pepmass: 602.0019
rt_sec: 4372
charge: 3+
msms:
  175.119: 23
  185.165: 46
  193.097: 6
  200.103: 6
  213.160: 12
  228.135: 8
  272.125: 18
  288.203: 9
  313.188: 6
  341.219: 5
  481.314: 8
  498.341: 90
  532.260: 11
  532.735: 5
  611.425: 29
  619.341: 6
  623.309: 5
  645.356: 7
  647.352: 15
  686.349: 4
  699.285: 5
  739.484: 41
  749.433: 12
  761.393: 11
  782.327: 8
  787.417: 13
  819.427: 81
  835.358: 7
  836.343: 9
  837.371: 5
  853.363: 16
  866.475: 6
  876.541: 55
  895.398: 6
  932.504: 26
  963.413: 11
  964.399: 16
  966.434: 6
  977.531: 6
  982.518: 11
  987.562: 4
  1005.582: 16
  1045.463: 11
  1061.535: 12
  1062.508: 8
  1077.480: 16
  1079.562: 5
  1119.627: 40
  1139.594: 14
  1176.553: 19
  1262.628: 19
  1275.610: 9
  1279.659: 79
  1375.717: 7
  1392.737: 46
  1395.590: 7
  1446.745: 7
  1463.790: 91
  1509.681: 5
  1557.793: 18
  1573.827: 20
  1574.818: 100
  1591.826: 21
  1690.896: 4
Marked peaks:
ion	m/z
y1	175.119
y2	288.203
y4	498.341
y5	611.425
y6	739.484
y7	876.541
y8	1005.582
y9	1119.627
y10	1279.659
y11	1392.737
y12	1463.790
y13	1591.826
y14	1690.896
b2	213.160
b3	341.219
y4-NH3	481.314
y10-NH3	1262.628
y11-NH3	1375.717
y12-NH3	1446.745
y13-H2O	1573.827
y13-NH3	1574.818
y13-H2O++	787.417
b10-NH3	1176.553
a2	185.165
int. QA	200.103
int. VQ	228.135
int. QAL	313.188
Assignment: LVQALC(+57.02)NEHQIPLIR (0.99)
Elemental formula: C79H134N24O22S | Bond coverage: 13 of 14 | Observed mass: 1802.984 Da | Residues whose order the peaks leave open: P12-L13
Likely co-fragmented peptide: AAEISSILEDR, 2+, precursor 602.31. Ions: b3 272.125, y5 645.356, y7 819.427, y8 932.504

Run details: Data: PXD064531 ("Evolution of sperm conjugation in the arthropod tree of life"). Recorded for this sample: organism: Cuerna striata; material: spermatostyles (pooled from several males); extract: SDS-PAGE gel slice, in-gel tryptic digest; fraction: gel slice 4. The protein sample was treated with trypsin for digestion. Data acquired on Orbitrap Fusion Lumos.